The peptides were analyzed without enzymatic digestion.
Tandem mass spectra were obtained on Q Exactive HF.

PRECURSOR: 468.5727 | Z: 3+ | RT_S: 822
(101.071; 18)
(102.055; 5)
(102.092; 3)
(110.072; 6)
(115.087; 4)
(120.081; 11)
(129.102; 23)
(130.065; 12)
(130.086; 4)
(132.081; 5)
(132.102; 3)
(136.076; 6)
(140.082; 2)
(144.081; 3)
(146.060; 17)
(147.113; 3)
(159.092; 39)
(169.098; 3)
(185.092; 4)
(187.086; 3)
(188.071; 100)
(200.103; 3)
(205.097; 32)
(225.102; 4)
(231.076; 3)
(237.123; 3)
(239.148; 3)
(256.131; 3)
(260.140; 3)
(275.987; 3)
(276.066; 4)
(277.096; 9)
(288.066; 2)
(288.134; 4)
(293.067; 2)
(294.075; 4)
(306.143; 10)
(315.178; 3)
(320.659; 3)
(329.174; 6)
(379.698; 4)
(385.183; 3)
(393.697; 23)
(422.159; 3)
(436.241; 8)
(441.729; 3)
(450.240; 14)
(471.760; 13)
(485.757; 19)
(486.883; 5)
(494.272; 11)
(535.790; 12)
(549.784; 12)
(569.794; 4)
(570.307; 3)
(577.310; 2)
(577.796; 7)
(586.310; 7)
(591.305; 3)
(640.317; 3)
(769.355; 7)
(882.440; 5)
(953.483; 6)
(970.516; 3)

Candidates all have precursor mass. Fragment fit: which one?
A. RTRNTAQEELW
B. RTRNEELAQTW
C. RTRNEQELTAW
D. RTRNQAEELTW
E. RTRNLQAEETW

(B)
The number of matched b and y ions is 2 for A, 8 for B, 2 for C, 3 for D and 3 for E.

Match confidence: secure
Identified fragments: {"101.071": "imm Q", "102.055": "imm E", "159.092": "imm W", "187.086": "y1-18", "205.097": "y1", "288.134": "y2-18", "306.143": "y2", "320.659": "b5-17^2+", "329.174": "b5^2+", "385.183": "b6-17^2+", "393.697": "b6^2+", "441.729": "b7-17^2+", "450.240": "b7^2+", "485.757": "b8^2+", "549.784": "b9^2+", "591.305": "b10-18^2+", "640.317": "b5-17", "769.355": "b6-17", "882.440": "b7-17", "953.483": "b8-17", "970.516": "b8"}